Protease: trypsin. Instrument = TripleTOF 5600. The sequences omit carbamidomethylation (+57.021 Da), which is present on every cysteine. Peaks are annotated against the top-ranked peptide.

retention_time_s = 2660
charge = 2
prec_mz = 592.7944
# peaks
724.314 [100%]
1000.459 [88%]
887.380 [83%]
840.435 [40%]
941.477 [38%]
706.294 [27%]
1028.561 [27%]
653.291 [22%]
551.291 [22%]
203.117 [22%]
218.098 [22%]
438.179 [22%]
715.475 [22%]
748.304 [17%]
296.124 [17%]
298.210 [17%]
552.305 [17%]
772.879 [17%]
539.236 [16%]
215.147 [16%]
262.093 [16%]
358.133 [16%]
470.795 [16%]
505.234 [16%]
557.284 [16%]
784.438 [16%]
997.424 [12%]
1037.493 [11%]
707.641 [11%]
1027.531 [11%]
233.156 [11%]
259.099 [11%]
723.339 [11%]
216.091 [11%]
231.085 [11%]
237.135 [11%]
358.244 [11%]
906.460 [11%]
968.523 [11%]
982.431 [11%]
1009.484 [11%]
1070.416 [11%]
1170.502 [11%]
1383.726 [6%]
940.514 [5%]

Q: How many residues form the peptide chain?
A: Number of residues: 10.

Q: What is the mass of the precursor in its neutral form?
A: Mass (neutral) 1183.574 Da, computed as (m/z − 1.00728) × 2.

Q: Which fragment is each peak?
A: 438.179 -> y3 | 539.236 -> y4 | 724.314 -> y6 | 887.380 -> y7 | 1000.459 -> y8 | 557.284 -> y9²⁺ | 298.210 -> b3 | 706.294 -> y6-H2O | 982.431 -> y8-H2O

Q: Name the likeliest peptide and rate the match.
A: ALLYANTCMK (near certain)

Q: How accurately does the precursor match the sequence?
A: theoretical_mz=592.7938; error=+1.1 ppm.